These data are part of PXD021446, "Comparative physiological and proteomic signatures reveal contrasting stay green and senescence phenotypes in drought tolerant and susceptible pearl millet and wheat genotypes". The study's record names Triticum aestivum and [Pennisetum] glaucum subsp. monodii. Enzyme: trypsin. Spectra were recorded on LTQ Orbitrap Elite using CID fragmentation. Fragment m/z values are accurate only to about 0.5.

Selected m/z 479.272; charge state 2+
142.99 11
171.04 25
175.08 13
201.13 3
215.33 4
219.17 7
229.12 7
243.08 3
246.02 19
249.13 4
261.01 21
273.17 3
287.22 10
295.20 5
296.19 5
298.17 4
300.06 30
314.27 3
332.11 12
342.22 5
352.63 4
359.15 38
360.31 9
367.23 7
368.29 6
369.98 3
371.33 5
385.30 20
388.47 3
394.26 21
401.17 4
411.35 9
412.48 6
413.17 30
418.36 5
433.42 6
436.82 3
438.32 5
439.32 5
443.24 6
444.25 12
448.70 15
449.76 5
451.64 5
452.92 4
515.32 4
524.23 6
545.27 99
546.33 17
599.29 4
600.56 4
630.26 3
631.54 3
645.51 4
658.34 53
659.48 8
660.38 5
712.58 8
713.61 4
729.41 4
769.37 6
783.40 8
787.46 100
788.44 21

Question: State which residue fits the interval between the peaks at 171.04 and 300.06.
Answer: The difference is 129.02, which corresponds to glutamate (E), residue mass 129.04.

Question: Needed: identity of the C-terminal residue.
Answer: Arginine (R).

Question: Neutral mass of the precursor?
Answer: 956.529 Da, found by subtracting 1.00728 from the m/z and multiplying the difference by 2.

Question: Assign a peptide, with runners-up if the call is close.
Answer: AVELADLAR (0.99)

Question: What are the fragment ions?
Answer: y1 +R at 175.08, y2 +A at 246.02, y3 +L at 359.15, y5 +AD at 545.27, y6 +L at 658.34, y7 +E at 787.46, y7 2+ at 394.26, y8 2+ +V at 444.25, b2 +AV at 171.04, b3 +E at 300.06, b4 +L at 413.17, b6 +AD at 599.29, b8 +LA at 783.40, y3-NH3 at 342.22, y7-H2O at 769.37, a2 at 142.99, y7-H2O 2+ or a4 at 385.30, y3 isotope at 360.31, y5 isotope at 546.33, y6 isotope at 659.48, y7 isotope at 788.44

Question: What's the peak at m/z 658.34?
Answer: You are looking at y6 at m/z 658.34, which corresponds to the last 6 residues (LADLAR), charge 1+.

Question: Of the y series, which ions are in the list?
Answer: y1, y2, y3, y5, y6, y7 and y8.